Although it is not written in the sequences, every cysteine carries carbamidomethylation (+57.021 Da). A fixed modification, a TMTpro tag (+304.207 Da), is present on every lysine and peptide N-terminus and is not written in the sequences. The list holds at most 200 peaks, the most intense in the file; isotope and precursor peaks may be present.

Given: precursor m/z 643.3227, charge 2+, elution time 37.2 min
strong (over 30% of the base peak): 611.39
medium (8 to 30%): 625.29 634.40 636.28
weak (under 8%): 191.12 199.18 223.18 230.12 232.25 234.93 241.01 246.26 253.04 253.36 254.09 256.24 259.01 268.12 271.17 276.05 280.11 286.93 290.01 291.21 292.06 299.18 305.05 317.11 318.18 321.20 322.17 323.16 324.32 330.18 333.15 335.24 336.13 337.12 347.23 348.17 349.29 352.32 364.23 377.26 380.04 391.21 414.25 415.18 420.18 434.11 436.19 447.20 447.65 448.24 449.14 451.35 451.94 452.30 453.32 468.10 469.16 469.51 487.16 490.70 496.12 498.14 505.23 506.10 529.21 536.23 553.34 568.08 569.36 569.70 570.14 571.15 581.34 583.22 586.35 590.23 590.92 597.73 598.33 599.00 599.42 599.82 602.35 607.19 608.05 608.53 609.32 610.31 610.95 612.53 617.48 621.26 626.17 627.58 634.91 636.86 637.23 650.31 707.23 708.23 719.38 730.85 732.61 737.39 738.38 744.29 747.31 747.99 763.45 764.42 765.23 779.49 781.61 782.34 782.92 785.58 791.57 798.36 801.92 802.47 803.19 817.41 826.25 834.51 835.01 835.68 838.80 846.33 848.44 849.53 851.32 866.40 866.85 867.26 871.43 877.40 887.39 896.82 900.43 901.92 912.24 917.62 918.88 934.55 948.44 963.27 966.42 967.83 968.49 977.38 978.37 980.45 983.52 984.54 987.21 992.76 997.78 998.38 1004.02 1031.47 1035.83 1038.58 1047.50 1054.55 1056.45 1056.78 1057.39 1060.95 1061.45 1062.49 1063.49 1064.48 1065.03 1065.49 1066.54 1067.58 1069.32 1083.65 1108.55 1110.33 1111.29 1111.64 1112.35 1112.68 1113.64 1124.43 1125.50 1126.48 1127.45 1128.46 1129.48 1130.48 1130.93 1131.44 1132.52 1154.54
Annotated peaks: [(420.18, "b1"), (608.53, "a3"), (634.40, "parent-H2O^2"), (636.28, "b3"), (650.31, "y6"), (866.40, "y8")]
Best hit: DTDAGSM(ox)LR (prob. 90%)
Calculated mass: 1284.6305 Da
Error: +0.3 ppm
Bond coverage: 2 of 8
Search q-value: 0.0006
From protein: 2-hydroxyhepta-2,4-diene-1,7-dioate isomerase (KY5_2588c, A0A291Q7V5)
Protein positions: 143-151
Observed mass: 1284.631 Da

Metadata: Sample organism: Streptomyces formicae. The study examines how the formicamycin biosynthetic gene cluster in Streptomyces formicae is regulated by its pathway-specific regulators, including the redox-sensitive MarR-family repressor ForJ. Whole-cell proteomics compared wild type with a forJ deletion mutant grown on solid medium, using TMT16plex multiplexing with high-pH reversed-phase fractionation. Experimental condition: material: whole-cell biomass; medium: SFM agar; time: 5 days growth. Digested with trypsin. Acquisition details: instrument Orbitrap Eclipse, fragmentation CID. Fragment m/z values are accurate only to about 0.5.